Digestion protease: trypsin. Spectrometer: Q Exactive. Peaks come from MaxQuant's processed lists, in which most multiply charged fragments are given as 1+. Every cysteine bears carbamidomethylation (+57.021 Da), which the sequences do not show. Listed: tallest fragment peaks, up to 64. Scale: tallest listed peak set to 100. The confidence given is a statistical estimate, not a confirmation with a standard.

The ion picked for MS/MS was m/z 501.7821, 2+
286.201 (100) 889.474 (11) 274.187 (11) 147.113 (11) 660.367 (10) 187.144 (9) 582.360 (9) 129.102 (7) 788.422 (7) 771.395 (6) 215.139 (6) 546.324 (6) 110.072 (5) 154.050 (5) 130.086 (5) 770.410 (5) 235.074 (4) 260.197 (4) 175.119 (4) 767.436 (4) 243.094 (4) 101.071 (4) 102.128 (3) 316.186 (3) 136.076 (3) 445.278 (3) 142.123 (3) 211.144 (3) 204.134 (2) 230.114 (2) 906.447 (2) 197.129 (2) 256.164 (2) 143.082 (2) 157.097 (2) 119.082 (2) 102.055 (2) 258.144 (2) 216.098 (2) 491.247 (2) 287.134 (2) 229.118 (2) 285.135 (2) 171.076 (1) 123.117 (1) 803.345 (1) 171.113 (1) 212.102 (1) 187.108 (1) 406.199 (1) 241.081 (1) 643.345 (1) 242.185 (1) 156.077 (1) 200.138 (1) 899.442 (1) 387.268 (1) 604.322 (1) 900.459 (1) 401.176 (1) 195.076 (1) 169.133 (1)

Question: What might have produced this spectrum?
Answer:
  ITQNTGQIK [0.99]

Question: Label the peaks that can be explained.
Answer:
147.113 y1
260.197 y2
445.278 y4
546.324 y5
660.367 y6
788.422 y7
889.474 y8
215.139 b2
129.102 y1-18
130.086 y1-17
242.185 y2-18
643.345 y6-17
770.410 y7-18
771.395 y7-17
197.129 b2-18
187.144 a2
287.134 int. TGQ
401.176 int. QNTG
101.071 immonium Q

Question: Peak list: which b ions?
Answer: b2.